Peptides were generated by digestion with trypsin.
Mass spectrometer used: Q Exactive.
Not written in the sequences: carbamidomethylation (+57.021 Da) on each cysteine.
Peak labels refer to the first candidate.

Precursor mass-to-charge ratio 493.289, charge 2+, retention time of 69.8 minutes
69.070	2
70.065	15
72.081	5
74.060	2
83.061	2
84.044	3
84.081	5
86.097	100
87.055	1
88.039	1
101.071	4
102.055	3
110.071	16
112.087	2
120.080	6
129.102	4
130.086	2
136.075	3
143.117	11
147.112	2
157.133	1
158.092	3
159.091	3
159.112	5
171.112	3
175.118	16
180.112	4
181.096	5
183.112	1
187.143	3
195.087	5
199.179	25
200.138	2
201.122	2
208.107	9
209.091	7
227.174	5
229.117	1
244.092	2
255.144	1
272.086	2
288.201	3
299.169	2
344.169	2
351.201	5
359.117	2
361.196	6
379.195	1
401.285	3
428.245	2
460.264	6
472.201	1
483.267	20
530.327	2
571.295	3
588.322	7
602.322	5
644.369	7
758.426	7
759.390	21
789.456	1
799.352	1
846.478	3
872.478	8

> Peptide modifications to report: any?
Negative.

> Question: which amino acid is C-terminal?
R, arginine.

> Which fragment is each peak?
- 84.044: imm. E-H2O
- 86.097: imm. L/I
- 87.055: imm. N
- 88.039: imm. D
- 102.055: imm. E
- 112.087: imm. R-NH3
- 158.092: y1-NH3
- 175.118: y1
- 199.179: a2
- 201.122: internal LD-CO
- 227.174: b2
- 229.117: internal LD
- 244.092: internal NE
- 288.201: y2
- 359.117: internal DNE
- 401.285: y3
- 472.201: internal LDNE
- 530.327: y4
- 644.369: y5
- 759.390: y6
- 872.478: y7

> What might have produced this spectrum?
  ILDNEILR, probability 0.99

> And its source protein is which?
protein-arginine deiminase (PADI1, A0A671YIK1), residues 557 to 564.

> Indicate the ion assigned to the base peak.
The annotation at m/z 86.097 is imm. L/I, which stands for the immonium ion of leucine or isoleucine.